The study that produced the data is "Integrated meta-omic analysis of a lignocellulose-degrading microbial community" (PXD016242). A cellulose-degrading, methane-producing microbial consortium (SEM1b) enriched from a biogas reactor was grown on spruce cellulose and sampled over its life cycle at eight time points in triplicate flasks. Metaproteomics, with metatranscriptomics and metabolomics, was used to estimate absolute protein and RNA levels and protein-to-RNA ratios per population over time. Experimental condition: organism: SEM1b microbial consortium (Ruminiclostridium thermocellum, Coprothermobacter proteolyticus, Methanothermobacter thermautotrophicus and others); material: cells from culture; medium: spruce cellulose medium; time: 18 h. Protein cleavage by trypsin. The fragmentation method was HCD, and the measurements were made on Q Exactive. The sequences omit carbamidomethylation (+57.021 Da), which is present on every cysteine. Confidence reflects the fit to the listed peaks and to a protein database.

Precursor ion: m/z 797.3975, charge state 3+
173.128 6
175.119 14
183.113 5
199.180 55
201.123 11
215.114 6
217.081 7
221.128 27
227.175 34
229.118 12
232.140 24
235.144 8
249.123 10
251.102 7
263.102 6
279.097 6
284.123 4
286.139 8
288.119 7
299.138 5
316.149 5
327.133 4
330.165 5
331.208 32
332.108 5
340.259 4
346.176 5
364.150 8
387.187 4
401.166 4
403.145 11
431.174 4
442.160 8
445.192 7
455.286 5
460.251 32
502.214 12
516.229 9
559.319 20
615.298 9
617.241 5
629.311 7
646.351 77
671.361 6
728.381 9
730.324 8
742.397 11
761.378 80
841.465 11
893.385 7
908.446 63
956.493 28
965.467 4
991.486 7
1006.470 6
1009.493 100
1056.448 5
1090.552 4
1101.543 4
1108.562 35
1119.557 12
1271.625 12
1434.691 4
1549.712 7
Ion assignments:
175.119,y1
232.140,y2
331.208,y3
460.251,y4
559.319,y5
646.351,y6
761.378,y7
908.446,y8
1009.493,y9
1108.562,y10
1271.625,y11
1434.691,y12
1549.712,y13
227.175,b2
340.259,b3
455.286,b4
671.361,b6
742.397,b7
841.465,b8
956.493,b9
1119.557,b10
215.114,y2-17
991.486,y9-18
1090.552,y10-18
1101.543,b10-18
199.180,a2
173.128,int VT-28
183.113,int VT-18
201.123,int VT
217.081,int DT
221.128,int TF-28
229.118,int LD
249.123,int TF
251.102,int DY-28
263.102,int FD
279.097,int DY
286.139,int DAV
288.119,int TDA
299.138,int YY-28
316.149,int SVE
327.133,int YY
330.165,int LDT
332.108,int DTD
364.150,int TFD
387.187,int TDAV
401.166,int DAVD
403.145,int DTDA
431.174,int DSVE
442.160,int DYY
445.192,int LDTD
Best hit: LILDTDAVDYYVTFDSVEVGR
Confidence: secure, 99%
Molecular formula: C108H164N24O37 | Calculated mass: 2389.1689 Da | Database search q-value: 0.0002 | Source protein: Periplasmic sugar-binding protein (rbsB, B5Y8T2) | Position in protein: 122-142 | Protein's organism: Coprothermobacter proteolyticus | Stretches of unproven order: T5-D6